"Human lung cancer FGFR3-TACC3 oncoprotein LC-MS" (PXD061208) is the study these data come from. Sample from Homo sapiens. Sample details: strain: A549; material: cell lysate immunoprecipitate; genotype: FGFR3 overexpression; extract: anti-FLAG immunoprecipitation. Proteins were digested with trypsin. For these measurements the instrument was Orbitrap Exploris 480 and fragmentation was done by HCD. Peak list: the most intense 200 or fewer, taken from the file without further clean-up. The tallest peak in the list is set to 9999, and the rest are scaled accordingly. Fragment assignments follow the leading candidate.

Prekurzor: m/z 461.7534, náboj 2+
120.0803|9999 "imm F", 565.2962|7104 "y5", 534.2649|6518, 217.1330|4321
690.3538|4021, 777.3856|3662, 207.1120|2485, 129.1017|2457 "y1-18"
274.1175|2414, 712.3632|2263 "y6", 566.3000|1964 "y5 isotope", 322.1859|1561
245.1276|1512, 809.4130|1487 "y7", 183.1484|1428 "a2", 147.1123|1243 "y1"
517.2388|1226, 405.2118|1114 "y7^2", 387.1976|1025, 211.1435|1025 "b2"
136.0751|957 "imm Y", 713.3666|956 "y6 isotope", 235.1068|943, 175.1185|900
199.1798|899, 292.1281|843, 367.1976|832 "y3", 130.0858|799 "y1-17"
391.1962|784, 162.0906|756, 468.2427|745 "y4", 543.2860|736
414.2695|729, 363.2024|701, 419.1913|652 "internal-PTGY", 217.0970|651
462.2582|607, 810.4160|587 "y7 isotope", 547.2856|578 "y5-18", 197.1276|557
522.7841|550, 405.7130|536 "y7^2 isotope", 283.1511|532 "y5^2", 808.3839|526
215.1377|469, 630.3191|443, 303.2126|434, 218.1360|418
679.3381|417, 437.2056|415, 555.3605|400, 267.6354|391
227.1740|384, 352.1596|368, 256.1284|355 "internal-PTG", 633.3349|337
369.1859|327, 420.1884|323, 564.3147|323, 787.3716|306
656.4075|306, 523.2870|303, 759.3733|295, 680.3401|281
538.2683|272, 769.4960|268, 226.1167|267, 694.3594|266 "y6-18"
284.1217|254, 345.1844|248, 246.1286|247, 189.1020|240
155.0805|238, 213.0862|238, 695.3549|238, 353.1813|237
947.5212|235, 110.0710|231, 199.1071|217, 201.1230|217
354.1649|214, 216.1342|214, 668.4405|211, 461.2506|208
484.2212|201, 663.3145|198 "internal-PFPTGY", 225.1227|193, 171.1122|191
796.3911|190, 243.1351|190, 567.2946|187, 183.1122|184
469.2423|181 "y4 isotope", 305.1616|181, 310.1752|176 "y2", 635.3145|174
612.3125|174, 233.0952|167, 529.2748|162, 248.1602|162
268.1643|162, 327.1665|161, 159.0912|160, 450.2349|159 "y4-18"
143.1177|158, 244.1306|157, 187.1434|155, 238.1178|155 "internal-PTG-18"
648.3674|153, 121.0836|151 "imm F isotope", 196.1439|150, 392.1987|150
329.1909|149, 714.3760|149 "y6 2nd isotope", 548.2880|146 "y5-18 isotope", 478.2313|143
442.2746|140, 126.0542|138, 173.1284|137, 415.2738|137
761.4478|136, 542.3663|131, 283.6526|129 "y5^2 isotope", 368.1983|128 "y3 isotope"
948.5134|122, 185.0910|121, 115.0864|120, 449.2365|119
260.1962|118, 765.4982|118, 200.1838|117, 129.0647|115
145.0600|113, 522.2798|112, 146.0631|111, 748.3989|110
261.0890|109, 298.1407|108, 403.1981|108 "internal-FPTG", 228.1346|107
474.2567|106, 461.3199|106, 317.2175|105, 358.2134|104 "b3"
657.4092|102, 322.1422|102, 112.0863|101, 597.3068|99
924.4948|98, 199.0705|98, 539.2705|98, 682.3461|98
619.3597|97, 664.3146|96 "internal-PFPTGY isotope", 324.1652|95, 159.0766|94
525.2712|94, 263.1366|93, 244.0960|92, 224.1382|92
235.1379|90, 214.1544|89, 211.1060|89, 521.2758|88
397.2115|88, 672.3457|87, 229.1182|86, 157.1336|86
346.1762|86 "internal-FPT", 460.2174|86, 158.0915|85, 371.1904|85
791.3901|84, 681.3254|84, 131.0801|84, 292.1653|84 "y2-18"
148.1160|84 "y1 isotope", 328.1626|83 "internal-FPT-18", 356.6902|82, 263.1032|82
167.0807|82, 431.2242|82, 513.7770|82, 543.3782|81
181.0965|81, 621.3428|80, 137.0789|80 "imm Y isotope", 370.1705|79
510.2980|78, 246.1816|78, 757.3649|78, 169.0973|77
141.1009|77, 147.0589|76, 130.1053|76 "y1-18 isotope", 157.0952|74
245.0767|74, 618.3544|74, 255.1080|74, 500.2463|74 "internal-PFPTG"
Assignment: LPFPTGYK
Reliability: high
PTMs: none; Formula: C46H67N9O11; Precursor mass error: -4.1 ppm; Backbone bonds with an ion: 7 of 7; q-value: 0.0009; From protein: Protein SPT2 homolog (SPTY2D1, Q68D10); Organism: Homo sapiens; Observed mass: 921.492 Da; Residues whose order the peaks leave open: none